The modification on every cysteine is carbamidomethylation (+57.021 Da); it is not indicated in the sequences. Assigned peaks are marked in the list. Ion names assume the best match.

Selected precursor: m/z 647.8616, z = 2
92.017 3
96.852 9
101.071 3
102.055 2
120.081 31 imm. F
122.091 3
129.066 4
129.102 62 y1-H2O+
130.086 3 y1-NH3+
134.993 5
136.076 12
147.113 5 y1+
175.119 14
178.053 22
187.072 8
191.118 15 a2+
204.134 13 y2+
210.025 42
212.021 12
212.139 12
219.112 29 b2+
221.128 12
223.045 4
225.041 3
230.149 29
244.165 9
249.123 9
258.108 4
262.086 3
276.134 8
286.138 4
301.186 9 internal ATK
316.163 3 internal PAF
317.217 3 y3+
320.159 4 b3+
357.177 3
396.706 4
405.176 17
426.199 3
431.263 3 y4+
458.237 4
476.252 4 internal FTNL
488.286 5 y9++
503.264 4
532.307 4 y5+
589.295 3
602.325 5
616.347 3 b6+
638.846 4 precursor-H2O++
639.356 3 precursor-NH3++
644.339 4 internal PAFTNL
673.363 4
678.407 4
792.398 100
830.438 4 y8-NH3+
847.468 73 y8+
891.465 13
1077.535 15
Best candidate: FATKPAFTNLGK
Conf.: very high
Other contenders: none close
Modifications: none; Monoisotopic mass: 1293.7081 Da; Precursor error: +0.4 ppm; Matched intensity: 41%; Bonds covered: 9 of 11; Species: Pseudomonas aeruginosa
Probably co-isolated: FAGEVPGNVYSR/2 at m/z 648.32, with 175.12 -> y1+, 276.13 -> b3+, 405.18 -> b4+, 792.40 -> y7+, 891.47 -> y8+, 1077.54 -> y10+

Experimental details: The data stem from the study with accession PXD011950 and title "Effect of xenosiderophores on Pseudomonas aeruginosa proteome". Organism of origin: Pseudomonas aeruginosa PAO1. Cells lysed by sonication; protein precipitated with ammonium acetate in methanol, reduced, alkylated and digested with trypsin; nanoLC-MS/MS on an EASY-nLC 1000 with a Q Exactive Plus, label-free shotgun proteomics. Experimental condition: strain: PAO1; material: cell lysate; medium: iron-starvation medium. Digestion protease: trypsin.